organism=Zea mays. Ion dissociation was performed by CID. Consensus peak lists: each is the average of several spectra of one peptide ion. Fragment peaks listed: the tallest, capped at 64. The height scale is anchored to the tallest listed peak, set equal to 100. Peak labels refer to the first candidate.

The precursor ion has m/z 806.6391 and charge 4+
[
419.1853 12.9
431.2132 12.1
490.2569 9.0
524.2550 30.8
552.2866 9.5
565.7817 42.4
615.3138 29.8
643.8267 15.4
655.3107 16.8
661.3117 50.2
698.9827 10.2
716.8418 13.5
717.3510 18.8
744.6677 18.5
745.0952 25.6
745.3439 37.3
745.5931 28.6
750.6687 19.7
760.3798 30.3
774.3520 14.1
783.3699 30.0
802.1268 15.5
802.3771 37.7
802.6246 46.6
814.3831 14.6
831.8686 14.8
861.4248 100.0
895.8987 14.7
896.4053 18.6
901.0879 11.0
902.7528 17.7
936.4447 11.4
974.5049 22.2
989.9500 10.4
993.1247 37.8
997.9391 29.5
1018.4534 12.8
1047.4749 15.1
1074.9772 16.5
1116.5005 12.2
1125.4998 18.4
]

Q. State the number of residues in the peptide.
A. Its length is 28 residues.

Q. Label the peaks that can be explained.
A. 524.26 is y3 +WYR | 661.31 is y4 +H | 760.38 is y5 +V | 861.42 is y6 +T | 431.21 is y6++ | 974.50 is y7 +I | 716.84 is y12++ | 774.35 is y13++ +D | 831.87 is y14++ +D | 895.90 is y15++ +Q | 997.94 is y17++ +GF | 1047.47 is y18++ +V | 814.38 is y21+++ +PLH | 902.75 is y23+++ +HQ | 993.12 is y26+++ +GDV | 745.10 is y26++++ | 419.19 is b4 | 655.31 is b6 +VH | 783.37 is b7 +Q | 565.78 is b10++ +PLH | 615.31 is b11++ +V | 643.83 is b12++ +G | 896.41 is b16++ | 1074.98 is b20++ | 1125.50 is b21++ +T | 750.67 is b21+++ | 1116.50 is b21-H2O++ | 802.13 is precursor-H2O++++ | 802.38 is precursor-NH3++++ | 717.35 is y12++ M+1 | 745.34 is y26++++ M+1 | 745.59 is y26++++ M+2 | 802.62 is precursor-NH3++++ M+1

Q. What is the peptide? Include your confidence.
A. FVGDVHQPLHVGFQDDEGGNTITVHWYR
Confidence: 99%